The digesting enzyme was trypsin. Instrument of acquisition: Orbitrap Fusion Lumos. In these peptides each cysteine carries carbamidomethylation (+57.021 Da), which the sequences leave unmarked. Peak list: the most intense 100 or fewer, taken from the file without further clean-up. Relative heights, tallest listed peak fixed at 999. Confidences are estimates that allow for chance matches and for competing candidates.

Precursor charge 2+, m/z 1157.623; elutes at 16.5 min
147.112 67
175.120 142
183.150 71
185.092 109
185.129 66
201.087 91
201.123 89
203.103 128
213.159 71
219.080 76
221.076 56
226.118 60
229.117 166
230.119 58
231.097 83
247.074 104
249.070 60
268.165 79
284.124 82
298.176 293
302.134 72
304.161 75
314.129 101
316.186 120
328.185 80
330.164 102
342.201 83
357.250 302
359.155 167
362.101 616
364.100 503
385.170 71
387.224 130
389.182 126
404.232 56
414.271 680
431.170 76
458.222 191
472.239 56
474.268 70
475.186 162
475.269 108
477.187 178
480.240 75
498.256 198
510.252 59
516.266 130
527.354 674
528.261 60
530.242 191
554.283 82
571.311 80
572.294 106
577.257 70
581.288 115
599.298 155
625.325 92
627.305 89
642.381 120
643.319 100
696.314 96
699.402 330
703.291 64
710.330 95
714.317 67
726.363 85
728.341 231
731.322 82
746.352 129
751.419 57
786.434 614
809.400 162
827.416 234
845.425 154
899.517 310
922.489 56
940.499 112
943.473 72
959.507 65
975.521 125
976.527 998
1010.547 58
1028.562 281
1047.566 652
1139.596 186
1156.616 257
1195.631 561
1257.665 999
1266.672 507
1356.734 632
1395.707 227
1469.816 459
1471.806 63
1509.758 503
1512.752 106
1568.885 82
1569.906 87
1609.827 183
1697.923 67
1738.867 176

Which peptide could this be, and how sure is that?
TTIAETEVLVTQEISGDLGPLK 99%

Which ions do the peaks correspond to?
- 147.112: y_1
- 357.250: y_3
- 414.271: y_4
- 527.354: y_5
- 642.381: y_6
- 699.402: y_7
- 786.434: y_8
- 899.517: y_9
- 1028.562: y_10
- 1257.665: y_12
- 1356.734: y_13
- 1469.816: y_14
- 1568.885: y_15
- 1697.923: y_16
- 203.103: b_2
- 316.186: b_3
- 387.224: b_4
- 516.266: b_5
- 746.352: b_7
- 845.425: b_8
- 1010.547: y_10-H2O
- 1139.596: y_11-NH3
- 1047.566: y_20-H2O++
- 185.092: b_2-H2O
- 298.176: b_3-H2O
- 498.256: b_5-H2O
- 599.298: b_6-H2O
- 728.341: b_7-H2O
- 827.416: b_8-H2O
- 940.499: b_9-H2O
- 185.129: internal IA
- 201.087: internal AE
- 201.123: internal VT
- 213.159: internal VL
- 229.117: internal EV
- 231.097: internal ET
- 268.165: internal LGP
- 284.124: internal AET-H2O
- 302.134: internal AET
- 330.164: internal TEV
- 342.201: internal EVL
- 359.155: internal TQE
- 458.222: internal VTQE
- 472.239: internal TQEI
- 230.119: internal EV isotope

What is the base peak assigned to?
The peak at m/z 1257.665 is assigned to y_12, which represents the last 12 residues (TQEISGDLGPLK), charge 1+.